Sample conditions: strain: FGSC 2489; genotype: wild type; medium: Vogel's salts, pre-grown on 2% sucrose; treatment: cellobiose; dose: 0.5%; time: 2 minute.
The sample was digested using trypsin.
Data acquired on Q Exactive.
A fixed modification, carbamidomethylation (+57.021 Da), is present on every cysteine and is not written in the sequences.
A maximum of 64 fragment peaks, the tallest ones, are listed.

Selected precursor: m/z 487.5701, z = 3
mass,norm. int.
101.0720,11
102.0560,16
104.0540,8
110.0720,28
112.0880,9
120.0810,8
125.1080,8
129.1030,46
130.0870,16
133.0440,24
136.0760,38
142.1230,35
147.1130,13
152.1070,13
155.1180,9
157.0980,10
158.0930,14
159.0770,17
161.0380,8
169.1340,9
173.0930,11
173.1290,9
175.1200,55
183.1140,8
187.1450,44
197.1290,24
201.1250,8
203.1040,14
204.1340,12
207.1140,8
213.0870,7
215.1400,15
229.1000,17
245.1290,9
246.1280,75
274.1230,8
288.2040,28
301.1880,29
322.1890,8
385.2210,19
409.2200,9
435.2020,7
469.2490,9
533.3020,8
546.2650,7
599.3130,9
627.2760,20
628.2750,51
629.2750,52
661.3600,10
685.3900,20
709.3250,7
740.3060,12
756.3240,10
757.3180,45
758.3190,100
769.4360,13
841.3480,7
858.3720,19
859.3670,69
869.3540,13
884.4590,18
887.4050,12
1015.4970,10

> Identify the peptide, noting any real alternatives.
CLATMDSRPGAPGK
Probability: 99%
Lower-ranked matches: none in contention

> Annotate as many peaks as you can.
104.0540 (imm. M) | 112.0880 (imm. R-17) | 129.1030 (y1-18) | 130.0870 (y1-17) | 133.0440 (a1) | 147.1130 (y1) | 204.1340 (y2) | 246.1280 (a2) | 274.1230 (b2) | 301.1880 (y3) | 385.2210 (y8^2) | 769.4360 (y8) | 884.4590 (y9) | 1015.4970 (y10)